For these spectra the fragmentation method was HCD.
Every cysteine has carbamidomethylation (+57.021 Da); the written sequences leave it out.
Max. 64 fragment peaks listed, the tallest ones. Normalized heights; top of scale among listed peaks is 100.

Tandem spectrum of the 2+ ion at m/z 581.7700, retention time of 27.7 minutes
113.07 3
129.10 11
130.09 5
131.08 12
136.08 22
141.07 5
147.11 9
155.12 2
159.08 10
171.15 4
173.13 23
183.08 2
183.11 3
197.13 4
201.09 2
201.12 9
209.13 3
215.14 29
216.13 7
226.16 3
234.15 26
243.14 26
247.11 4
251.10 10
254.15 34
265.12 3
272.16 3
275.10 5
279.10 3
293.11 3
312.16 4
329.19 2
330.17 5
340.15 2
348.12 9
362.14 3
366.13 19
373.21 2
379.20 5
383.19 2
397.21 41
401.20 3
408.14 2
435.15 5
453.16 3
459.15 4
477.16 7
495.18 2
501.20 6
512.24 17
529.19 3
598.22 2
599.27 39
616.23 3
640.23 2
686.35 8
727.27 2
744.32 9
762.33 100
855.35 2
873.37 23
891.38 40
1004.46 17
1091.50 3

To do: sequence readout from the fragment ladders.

Charge 2+ and m/z 581.7700 put the neutral mass of the precursor at 1161.525 Da.

The y ions, taken from the C-terminus, build up from water plus a proton (19.018):
y1 147.11: +128.09 = K
y2 234.15: +87.04 = S
y3 397.21: +163.06 = Y
y4 512.24: +115.03 = D
y5 599.27: +87.03 = S
y6 762.33: +163.06 = Y
y7 891.38: +129.05 = E
y8 1004.46: +113.08 = L/I
y9 1091.50: +87.04 = S
Difference between MH+ and the last y ion: 71.03 = A

From a start of one proton (1.007), the b ions read from the N-terminal end:
b2 159.08: +158.07 = a gap, perhaps A + S, or G + T
b3 272.16: +113.08 = L/I
b4 401.20: +129.04 = E

The match is ASLEYSDYSK (calculated mass 1161.519 Da). The ladders do not distinguish L from I.

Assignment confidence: very high
Ion assignments:
| m/z | ion |
|---|---|
| 129.10 | y1-18 |
| 130.09 | y1-17 |
| 131.08 | a2 |
| 136.08 | imm(Y) |
| 141.07 | b2-18 |
| 147.11 | y1 |
| 159.08 | b2 |
| 173.13 | int SL-28 |
| 183.11 | int SL-18 |
| 201.12 | int SL |
| 215.14 | int LE-28 |
| 216.13 | y2-18 |
| 234.15 | y2 |
| 243.14 | int LE |
| 251.10 | int YS |
| 254.15 | b3-18 |
| 265.12 | int EY-28 |
| 272.16 | b3 |
| 275.10 | int EY-18 |
| 279.10 | int DY |
| 293.11 | int EY |
| 312.16 | int SLE-18 |
| 330.17 | int SLE |
| 348.12 | int YSD-18 |
| 366.13 | int YSD |
| 373.21 | a4 |
| 379.20 | y3-18 |
| 383.19 | b4-18 |
| 397.21 | y3 |
| 401.20 | b4 |
| 453.16 | int SDYS |
| 495.18 | int EYSD |
| 512.24 | y4 |
| 529.19 | int YSDY |
| 599.27 | y5 |
| 744.32 | y6-18 |
| 762.33 | y6 |
| 873.37 | y7-18 |
| 891.38 | y7 |
| 1004.46 | y8 |
| 1091.50 | y9 |